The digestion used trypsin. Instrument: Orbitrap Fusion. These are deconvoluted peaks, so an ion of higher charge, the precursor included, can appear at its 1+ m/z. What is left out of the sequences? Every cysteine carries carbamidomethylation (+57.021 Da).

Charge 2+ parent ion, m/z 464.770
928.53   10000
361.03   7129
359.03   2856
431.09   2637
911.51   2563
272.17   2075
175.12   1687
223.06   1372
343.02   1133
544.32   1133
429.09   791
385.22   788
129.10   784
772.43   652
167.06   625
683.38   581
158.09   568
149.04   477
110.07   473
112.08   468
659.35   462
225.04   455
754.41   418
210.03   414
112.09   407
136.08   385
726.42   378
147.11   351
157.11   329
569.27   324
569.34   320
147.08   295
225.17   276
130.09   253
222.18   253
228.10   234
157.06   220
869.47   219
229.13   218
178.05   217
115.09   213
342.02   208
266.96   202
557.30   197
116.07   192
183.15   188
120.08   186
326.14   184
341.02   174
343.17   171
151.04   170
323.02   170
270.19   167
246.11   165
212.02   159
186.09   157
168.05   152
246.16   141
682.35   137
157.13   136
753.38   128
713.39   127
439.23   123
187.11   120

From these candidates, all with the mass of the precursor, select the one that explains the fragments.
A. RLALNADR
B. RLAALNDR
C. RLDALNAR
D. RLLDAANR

C, which is RLDALNAR. Matched b and y ions by option: 5 for A, 5 for B, 9 for C and 6 for D.

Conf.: 0.99
Labelled peaks: 175.12: y1+, 246.16: y2+, 544.32: y5+, 659.35: y6+, 772.43: y7+, 270.19: b2+, 385.22: b3+, 569.34: b5+, 683.38: b6+, 157.11: y1-H2O+, 158.09: y1-NH3+, 229.13: y2-NH3+, 439.23: b4-NH3+, 928.53: parent+, 112.09: imm. R-NH3